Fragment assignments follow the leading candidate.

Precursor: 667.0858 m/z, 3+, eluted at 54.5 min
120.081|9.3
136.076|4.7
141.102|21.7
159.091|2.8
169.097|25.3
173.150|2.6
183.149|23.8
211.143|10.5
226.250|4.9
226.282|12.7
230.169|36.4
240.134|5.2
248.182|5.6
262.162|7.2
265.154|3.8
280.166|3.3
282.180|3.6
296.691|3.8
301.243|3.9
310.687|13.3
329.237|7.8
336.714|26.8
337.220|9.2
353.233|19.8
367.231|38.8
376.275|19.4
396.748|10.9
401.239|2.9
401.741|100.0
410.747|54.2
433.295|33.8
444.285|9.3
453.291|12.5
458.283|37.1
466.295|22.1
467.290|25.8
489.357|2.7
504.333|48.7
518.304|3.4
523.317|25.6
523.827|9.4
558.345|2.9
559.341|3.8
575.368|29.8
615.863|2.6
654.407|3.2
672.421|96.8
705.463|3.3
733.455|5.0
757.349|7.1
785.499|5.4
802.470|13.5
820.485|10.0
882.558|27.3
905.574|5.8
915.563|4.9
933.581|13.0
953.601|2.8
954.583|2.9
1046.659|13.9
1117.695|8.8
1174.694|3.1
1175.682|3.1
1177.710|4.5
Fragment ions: {"376.28": "y1 +K(+229.16)", "433.30": "y2 +G", "504.33": "y3 +A", "575.37": "y4 +A", "672.42": "y5 +P", "336.71": "y5^2", "785.50": "y6 +L", "882.56": "y7 +P", "953.60": "y8 +A", "329.24": "b1 +(+229.16)-V", "466.30": "b2 +H", "523.32": "b3 +G", "262.16": "b3^2", "310.69": "b4^2 +P", "733.46": "b5 +L", "367.23": "b5^2", "820.49": "b6 +S", "410.75": "b6^2", "933.58": "b7 +L", "467.29": "b7^2", "1046.66": "b8 +L", "523.83": "b8^2", "1117.70": "b9 +A", "559.34": "b9^2", "558.35": "y4-17", "802.47": "b6-18", "401.74": "b6-18^2", "915.56": "b7-18", "458.28": "b7-18^2", "301.24": "a1", "705.46": "a5", "905.57": "a7", "141.10": "internal AP-28", "169.10": "internal AP", "183.15": "internal PL-28", "211.14": "internal PL", "240.13": "internal PAA", "282.18": "internal LAP", "230.17": "intact tag"}
Peptide: (+229.16)-VHGPLSLLAPLPAAGK(+229.16) (99%)
Elemental formula: C88[13C]8H161N21[15N]2O22
Precursor mass error: -2.0 ppm
Matched intensity: 85%
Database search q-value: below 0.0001
Protein: Zinc finger protein 579 (ZNF579, Q8NAF0)
Species: Homo sapiens
Precursor neutral mass: 1998.236 Da
Order taken from the database: none

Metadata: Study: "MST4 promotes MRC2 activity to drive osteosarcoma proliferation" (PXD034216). The sample was sourced from Homo sapiens. Experimental condition: strain: SaOS-2; material: osteosarcoma cells; tmt mix: MST4 overexpression and empty vector control, three replicates each. The digest was prepared with trypsin. Instrument: Orbitrap Fusion; fragmentation: HCD.